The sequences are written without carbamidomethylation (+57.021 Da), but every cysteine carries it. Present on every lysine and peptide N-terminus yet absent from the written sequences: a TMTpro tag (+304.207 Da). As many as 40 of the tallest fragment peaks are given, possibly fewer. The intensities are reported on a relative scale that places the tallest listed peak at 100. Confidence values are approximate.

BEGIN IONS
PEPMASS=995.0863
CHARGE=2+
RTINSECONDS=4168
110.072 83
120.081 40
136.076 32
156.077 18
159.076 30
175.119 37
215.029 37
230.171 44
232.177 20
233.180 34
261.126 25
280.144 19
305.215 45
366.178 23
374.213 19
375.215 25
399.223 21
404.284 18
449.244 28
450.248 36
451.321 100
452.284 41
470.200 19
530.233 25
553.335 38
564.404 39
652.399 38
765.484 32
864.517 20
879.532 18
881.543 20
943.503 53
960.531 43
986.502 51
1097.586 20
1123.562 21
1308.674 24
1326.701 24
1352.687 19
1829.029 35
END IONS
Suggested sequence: FTVLNQTW(diox)VLK 0.90
PTMs: dioxidation on W8
Theoretical neutral mass: 1988.1592 Da
Error: -0.6 ppm
Share of listed intensity explained: 35%
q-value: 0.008
Protein match: Zinc finger TRAF-type-containing protein 1 (ZFTRAF1, P0DTL6)
Location: 297-307
Species: Homo sapiens
Order taken from the database: Q6-T7
Peak labels:
y1	451.32
y2	564.40
y4	881.54
b1	452.28
b2	553.34
b3	652.40
b4	765.48
b5	879.53
b8	1326.70
y4-NH3	864.52
imm(F)	120.08
whole tag	305.22

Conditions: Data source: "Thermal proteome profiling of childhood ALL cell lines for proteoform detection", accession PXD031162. Sample origin: Homo sapiens. The sample: material: cells; health: childhood B cell precursor acute lymphoblastic leukemia; extract: soluble protein after heat treatment; fraction: 55. The protein sample was treated with trypsin for digestion. Fragment spectra were generated by HCD and measured on Q Exactive HF.